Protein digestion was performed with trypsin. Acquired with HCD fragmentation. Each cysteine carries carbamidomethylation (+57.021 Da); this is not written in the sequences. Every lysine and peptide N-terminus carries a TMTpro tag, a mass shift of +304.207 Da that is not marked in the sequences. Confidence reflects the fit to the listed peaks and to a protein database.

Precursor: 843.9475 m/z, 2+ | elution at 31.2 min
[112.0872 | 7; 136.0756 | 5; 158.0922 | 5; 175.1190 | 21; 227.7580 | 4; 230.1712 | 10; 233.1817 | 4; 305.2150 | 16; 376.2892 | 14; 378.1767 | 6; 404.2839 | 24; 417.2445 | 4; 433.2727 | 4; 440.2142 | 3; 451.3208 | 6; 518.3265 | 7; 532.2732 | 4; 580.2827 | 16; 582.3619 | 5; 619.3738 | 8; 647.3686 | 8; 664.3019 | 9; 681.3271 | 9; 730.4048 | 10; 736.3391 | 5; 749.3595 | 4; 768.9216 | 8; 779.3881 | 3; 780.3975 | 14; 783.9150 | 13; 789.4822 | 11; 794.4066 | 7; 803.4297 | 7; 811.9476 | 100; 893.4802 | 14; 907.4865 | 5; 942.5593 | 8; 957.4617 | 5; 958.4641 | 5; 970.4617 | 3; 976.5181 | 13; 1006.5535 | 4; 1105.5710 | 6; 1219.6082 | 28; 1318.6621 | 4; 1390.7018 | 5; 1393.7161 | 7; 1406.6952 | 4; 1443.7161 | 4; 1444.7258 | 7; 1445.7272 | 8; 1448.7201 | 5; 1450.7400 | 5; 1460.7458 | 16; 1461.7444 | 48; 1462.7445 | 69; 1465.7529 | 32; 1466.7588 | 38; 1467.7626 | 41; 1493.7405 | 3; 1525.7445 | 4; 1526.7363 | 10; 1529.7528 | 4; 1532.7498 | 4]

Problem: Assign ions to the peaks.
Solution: 112.0872 is imm. R-17, 136.0756 is imm. Y, 158.0922 is y1-17, 175.1190 is y1, 305.2150 is intact tag, 376.2892 is a1, 378.1767 is y3-17, 404.2839 is b1, 518.3265 is b2, 580.2827 is y5, 619.3738 is a3, 647.3686 is b3, 664.3019 is y6-17, 681.3271 is y6, 730.4048 is b4-64, 780.3975 is y7, 794.4066 is b4, 811.9476 is parent-64^2, 893.4802 is y8, 907.4865 is b5, 942.5593 is b6-64, 976.5181 is y9-64, 1006.5535 is b6, 1219.6082 is y11-64

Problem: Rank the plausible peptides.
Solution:
  VNEM[Oxidation]IVTGQYGR [99%]

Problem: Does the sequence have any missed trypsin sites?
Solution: No missed cleavages.

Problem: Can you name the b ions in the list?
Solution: b1, b2, b3, b4, b5 and b6.

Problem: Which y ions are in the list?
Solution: y1, y5, y6, y7 and y8.